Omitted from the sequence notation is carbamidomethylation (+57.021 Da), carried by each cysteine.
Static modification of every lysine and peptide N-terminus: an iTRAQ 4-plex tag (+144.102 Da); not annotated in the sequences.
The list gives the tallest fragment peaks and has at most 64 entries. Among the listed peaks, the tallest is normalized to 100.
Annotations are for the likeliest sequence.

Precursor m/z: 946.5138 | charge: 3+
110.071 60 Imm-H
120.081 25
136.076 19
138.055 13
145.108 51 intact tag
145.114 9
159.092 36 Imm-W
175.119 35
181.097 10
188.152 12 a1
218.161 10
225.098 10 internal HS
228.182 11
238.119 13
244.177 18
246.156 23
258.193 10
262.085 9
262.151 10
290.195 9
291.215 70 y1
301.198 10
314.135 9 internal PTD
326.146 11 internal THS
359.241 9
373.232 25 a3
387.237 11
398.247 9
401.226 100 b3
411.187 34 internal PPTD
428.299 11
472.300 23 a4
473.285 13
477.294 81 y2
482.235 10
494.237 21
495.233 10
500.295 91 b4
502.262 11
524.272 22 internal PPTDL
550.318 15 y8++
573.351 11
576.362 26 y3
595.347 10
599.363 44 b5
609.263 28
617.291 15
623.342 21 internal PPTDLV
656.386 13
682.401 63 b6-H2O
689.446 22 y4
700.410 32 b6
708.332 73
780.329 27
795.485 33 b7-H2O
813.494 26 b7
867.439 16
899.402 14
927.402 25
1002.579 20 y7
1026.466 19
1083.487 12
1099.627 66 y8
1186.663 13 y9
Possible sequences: {"AGQVVTIWASGAGATHSPPTDLVWK": 0.99}
PTMs: only the fixed ones
Elemental formula: C124[13C]6H201N33[15N]2O36
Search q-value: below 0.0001
From protein: Prelamin-A/C (Lmna, P48678)
Protein's organism: Mus musculus
Measured neutral mass: 2836.520 Da
Residues the ladder does not order: A1-Q3, W8-H16, P19-D21

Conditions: The origin of the sample is Mus musculus. Experimental condition: material: sperm; itraq mix: Cmtm4 knockout and wild type. Digestion: trypsin. The instrument in this experiment was Q Exactive.